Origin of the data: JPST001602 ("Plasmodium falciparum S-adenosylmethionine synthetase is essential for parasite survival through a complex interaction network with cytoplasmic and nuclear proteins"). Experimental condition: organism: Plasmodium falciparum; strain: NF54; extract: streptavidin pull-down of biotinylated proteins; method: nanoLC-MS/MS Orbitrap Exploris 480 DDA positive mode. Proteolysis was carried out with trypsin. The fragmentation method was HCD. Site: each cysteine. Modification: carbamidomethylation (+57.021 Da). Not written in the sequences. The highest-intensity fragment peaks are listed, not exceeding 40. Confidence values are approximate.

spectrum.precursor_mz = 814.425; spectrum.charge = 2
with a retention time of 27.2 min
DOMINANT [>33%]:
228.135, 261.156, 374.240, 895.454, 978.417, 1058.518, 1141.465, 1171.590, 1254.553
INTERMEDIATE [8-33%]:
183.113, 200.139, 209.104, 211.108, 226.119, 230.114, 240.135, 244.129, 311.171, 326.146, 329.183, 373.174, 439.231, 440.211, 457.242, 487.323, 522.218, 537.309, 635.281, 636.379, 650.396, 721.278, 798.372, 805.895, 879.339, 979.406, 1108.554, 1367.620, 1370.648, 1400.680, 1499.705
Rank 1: LNTQIYGSDVYINK (prob. 0.99)
Modified residues: none
Elemental formula: C73H114N18O24
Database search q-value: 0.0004
Order taken from the database: L1-N2, G7-D9, N13-K14
Matched peaks:
261.156  y2
1058.518  y9
374.240  y3
228.135  b2
895.454  y8
230.114  internal-TQ
244.129  y2-NH3
537.309  y4
439.231  b4-H2O
457.242  b4
329.183  b3
311.171  b3-H2O
200.139  a2
211.108  b2-NH3
636.379  y5
440.211  b4-NH3